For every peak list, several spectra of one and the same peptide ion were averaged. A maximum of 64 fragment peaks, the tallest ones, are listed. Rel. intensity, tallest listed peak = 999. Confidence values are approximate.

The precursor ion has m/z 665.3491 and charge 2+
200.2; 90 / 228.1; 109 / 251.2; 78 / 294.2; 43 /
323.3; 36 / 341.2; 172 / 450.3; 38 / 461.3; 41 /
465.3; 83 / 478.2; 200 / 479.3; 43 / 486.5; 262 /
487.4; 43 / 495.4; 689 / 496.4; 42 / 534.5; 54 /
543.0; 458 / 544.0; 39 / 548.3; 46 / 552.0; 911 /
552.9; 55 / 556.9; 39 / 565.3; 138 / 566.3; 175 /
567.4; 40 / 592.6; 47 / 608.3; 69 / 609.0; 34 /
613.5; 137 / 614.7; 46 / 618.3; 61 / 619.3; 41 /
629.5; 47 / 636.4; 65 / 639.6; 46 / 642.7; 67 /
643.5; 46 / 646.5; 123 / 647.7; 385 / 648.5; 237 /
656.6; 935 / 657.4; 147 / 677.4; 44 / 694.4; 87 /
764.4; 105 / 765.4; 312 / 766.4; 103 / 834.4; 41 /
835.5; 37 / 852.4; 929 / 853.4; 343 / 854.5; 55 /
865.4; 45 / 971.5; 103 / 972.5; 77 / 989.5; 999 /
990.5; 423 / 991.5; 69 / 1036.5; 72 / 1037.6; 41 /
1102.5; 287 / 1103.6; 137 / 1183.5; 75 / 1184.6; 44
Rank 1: NIIHSAQTGNFK [near certain]
Modified residues: none | Elemental formula: C58H92N18O18 | Cleavages seen: 9 of 11
Peaks accounted for: a2 = 200.2; b2 = 228.1; y2 = 294.2; b3-H2O = 323.3; b3 = 341.2; a4 = 450.3; b4-NH3 = 461.3; y4 = 465.3; b4 = 478.2; b4 iso1 = 479.3; y9++ = 495.4; y10-H2O++ = 543.0; y10++ = 552.0; b5 = 565.3; y5 = 566.3; y5 iso1 = 567.4; b6-H2O = 618.3; b6 = 636.4; p-H2O++ = 656.6; y6-NH3 = 677.4; y6 = 694.4; b7 = 764.4; y7 = 765.4; y7 iso1 = 766.4; y8-H2O = 834.4; y8 = 852.4; y8 iso1 = 853.4; b8 = 865.4; y9-H2O = 971.5; y9 = 989.5; y9 iso1 = 990.5; b10 = 1036.5; b10 iso1 = 1037.6; y10 = 1102.5; y10 iso1 = 1103.6; b11 = 1183.5; b11 iso1 = 1184.6

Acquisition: The sample was taken from Rattus norvegicus. Fragment ions were generated by CID. MS2 resolution: low (0.5 m/z tolerance).